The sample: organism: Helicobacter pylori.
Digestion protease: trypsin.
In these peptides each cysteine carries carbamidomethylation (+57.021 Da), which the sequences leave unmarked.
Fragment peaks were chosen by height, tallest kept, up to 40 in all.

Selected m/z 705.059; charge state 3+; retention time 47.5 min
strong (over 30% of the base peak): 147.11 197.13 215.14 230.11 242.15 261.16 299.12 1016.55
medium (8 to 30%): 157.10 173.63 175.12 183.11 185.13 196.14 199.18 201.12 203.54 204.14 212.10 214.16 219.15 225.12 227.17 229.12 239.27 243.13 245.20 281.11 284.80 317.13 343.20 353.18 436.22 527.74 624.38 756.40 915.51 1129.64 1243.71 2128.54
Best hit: ELQTQASLLLTYQHLINK
Probability: 0.90
Chemical formula: C95H157N25O29; Cleavages seen: 7 of 17; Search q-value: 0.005; Stretches of unproven order: E1-L2, Q3-L9, Y12-Q13, H14-I16
Marked peaks:
y1+	147.11
a2+	215.14
b2-H2O+	225.12
b2+	243.13
y2+	261.16
a3+	343.20
b3-H2O+	353.18
y5+	624.38
y7+	915.51
y8+	1016.55
y9+	1129.64